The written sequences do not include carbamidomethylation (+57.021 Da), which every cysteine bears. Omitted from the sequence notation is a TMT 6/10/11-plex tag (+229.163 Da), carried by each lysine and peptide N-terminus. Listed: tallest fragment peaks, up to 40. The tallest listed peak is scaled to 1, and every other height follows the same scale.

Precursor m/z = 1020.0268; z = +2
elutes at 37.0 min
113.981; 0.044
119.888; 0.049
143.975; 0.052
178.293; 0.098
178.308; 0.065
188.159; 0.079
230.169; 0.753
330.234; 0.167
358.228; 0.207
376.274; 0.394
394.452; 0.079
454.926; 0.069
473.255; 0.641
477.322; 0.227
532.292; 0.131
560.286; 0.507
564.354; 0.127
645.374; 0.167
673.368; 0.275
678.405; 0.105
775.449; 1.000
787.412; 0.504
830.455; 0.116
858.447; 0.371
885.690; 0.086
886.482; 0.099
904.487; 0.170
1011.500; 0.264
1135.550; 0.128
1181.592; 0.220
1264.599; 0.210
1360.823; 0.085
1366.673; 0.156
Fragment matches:
775.449: y5+
230.169: tag ion
473.255: b2+
560.286: b3+
787.412: b5+
376.274: y1+
858.447: b6+
673.368: b4+
1011.500: precursor-NH3++
477.322: y2+
1181.592: y8+
1264.599: b9+
358.228: b1+
904.487: y6+
645.374: a4+
330.234: a1+
1366.673: y10+
532.292: a3+
1135.550: b8+
564.354: y3+
830.455: a6+
886.482: y6-H2O+
Candidate sequences:
  QDSINAYNEPNSTK, very high, 99%
Modifications: only the fixed ones | Chemical formula: C81[13C]8H141N21[15N]2O31 | Calculated monoisotopic mass: 2038.0373 Da | Share of listed intensity explained: 89% | Backbone bonds with an ion: 11 of 13 | Neutral mass: 2038.039 Da | Stretches of unproven order: Y7-N8, P10-N11

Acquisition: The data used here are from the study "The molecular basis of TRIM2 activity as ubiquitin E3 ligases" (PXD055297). Species in the dataset: Homo sapiens and Mus musculus. Digestion protease: trypsin. Tandem mass spectra were obtained by HCD.